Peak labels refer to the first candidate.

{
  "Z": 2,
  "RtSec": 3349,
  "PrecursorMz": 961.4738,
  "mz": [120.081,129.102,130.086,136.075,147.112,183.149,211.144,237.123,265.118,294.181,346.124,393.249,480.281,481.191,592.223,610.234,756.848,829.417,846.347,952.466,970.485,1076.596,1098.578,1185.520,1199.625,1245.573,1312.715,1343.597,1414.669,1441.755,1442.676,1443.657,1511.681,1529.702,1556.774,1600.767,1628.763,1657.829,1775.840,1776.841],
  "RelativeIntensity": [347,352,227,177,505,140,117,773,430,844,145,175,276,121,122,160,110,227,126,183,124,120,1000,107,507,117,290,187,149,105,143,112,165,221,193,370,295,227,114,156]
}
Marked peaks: 120.081: Imm-F, 129.102: y1-H2O, 130.086: y1-NH3, 136.075: Imm-Y, 147.112: y1, 183.149: internal PI-CO, 211.144: internal PI, 237.123: a2, 265.118: b2, 294.181: y2, 346.124: internal TDE, 393.249: y3, 480.281: y4, 481.191: b4, 592.223: b5-H2O, 610.234: b5, 829.417: y15^2+, 952.466: parent-H2O^2+, 1098.578: y10, 1185.520: b10, 1199.625: y11, 1312.715: y12, 1343.597: b12, 1441.755: y13, 1511.681: b14-H2O, 1529.702: b14, 1556.774: y14, 1600.767: a15, 1628.763: b15, 1657.829: y15, 1775.840: b16, 1776.841: b16 isotope
Top hit: TYTDELTPIESAVSVFK with a sodium ion in place of a proton (+21.982 Da); the site is not settled
Probability correct: 0.90
Source protein: NADH dehydrogenase [ubiquinone] iron-sulfur protein 3, mitochondrial (NDUFS3, O75489) | Location: 145-161 | Protein's organism: Homo sapiens

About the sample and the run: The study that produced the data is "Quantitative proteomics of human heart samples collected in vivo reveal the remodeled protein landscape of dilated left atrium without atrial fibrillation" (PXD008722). The sample is from Homo sapiens. The sample: material: right atrium biopsy; clinical group: mitral valve regurgitation; fraction: 9. Protein cleavage by trypsin. Instrument: Q Exactive, HCD.